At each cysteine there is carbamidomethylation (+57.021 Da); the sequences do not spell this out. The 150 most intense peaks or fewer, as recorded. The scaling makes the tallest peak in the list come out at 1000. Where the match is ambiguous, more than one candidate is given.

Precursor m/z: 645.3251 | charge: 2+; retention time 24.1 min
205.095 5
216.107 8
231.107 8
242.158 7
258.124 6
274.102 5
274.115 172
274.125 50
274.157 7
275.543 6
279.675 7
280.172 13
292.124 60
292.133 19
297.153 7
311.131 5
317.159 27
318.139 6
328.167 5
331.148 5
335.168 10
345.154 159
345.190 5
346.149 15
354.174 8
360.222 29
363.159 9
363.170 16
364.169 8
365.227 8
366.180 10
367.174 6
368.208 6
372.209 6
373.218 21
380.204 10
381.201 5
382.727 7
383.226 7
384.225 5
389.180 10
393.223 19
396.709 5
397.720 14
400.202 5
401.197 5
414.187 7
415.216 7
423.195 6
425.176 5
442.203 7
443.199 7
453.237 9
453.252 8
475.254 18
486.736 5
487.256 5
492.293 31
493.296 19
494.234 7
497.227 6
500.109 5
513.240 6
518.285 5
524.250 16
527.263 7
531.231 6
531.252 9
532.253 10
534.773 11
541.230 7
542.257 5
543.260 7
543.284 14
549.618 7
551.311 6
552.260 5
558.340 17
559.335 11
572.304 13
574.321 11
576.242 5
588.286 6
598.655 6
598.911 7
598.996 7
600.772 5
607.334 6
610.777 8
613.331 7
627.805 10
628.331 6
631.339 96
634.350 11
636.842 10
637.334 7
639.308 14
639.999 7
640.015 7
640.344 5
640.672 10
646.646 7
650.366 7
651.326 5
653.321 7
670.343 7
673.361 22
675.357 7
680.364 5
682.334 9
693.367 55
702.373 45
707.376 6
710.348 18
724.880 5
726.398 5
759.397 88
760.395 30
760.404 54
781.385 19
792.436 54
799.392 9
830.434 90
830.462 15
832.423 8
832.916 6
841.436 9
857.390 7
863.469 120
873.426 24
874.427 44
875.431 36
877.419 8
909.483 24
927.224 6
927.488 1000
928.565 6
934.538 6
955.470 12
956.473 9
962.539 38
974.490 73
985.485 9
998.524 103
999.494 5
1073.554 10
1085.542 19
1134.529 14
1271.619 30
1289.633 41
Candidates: {"GFSAPAGAGVDAAAK": "very high, 99%"}
Theoretical neutral mass: 1288.6412 Da; Precursor mass error: -4.3 ppm; Protein: Serine-pyruvate aminotransferase (CCNA_02687, A0A0H3CB84); Residues: 409-423; Taxon: Caulobacter vibrioides; Neutral mass: 1288.636 Da
Peak annotations: 205.095 b2, 274.115 b3-H2O, 292.133 b3, 297.153 int(APAG), 335.168 a4, 345.154 b4-H2O, 354.174 int(PAGAG), 360.222 y4, 363.170 b4, 380.204 y9^2, 442.203 b5-H2O, 475.254 y5, 513.240 b6-H2O, 531.252 b6, 534.773 y13-NH3^2, 543.284 y13^2, 574.321 y6, 588.286 b7, 613.331 y7-H2O, 631.339 y7, 702.373 y8, 759.397 y9, 760.395 y9 13C, 760.404 y9 13C, 830.434 y10, 909.483 y11-H2O, 927.488 y11, 998.524 y12, 1085.542 y13

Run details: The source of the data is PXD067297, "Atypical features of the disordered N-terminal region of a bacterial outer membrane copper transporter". The analysed material came from Caulobacter vibrioides NA1000. Conditions of this sample: strain: NA1000; medium: PYE. Enzyme: trypsin. Acquisition was done on timsTOF Pro.